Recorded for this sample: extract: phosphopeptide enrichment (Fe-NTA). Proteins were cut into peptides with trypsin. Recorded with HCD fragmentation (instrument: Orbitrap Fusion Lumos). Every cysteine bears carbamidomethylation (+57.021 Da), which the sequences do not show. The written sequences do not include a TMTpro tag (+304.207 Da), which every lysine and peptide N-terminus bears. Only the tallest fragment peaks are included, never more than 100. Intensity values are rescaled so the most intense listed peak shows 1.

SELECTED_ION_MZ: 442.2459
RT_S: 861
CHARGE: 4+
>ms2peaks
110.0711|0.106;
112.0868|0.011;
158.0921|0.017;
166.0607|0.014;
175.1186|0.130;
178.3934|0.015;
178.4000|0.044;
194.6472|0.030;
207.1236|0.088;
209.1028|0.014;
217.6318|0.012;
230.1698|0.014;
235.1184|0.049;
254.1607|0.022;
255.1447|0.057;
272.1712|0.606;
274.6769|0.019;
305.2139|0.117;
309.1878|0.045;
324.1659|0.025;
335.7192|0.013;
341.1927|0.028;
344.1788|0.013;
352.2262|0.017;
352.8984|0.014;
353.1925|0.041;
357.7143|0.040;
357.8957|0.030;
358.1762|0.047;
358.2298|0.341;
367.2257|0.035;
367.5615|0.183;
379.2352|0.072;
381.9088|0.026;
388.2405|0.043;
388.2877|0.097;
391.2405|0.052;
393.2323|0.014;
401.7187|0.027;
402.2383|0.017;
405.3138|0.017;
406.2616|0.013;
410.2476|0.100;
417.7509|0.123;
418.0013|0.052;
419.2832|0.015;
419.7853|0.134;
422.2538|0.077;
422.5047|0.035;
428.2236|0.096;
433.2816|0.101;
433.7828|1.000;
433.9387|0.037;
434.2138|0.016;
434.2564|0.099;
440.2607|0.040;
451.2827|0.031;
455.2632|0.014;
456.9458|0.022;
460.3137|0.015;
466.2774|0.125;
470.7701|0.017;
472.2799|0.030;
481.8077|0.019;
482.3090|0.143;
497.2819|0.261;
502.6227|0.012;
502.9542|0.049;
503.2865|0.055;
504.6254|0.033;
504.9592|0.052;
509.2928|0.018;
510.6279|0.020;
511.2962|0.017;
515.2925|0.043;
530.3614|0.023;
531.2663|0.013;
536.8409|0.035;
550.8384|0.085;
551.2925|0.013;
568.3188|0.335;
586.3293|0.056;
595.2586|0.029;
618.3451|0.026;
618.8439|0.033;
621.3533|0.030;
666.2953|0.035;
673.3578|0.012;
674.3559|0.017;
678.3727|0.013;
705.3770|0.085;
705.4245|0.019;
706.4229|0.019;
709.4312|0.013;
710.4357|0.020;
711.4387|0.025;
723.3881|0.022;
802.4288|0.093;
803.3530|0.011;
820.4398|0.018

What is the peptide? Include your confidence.
EKPHAGVS[Phospho]PR, 0.99

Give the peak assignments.
imm(H) at 110.0711, imm(R-NH3) at 112.0868, y(1)-NH3+ at 158.0921, y(1)+ at 175.1186, int(PH-CO) at 207.1236, int(HA) at 209.1028, int(PH) at 235.1184, y(2)-H2O+ at 254.1607, y(2)-NH3+ at 255.1447, y(2)+ at 272.1712, whole tag at 305.2139, y(3)-H3PO4+ at 341.1927, y(7)-H3PO4++ at 353.1925, b(4)+++ at 367.5615, b(5)+++ at 391.2405, y(8)-H3PO4++ at 401.7187, a(1)+ at 406.2616, b(6)+++ at 410.2476, precursor-H3PO4++++ at 417.7509, precursor-H3PO4++++ isotope at 418.0013, b(2)++ at 433.7828, b(1)+ at 434.2564, y(4)-H3PO4+ at 440.2607, b(3)++ at 482.3090, y(5)-H3PO4+ at 497.2819, int(KP) at 530.3614, b(4)++ at 550.8384, y(6)-H3PO4+ at 568.3188, y(5)+ at 595.2586, y(6)+ at 666.2953, y(7)-H3PO4+ at 705.3770, y(8)-H3PO4+ at 802.4288, y(7)+ at 803.3530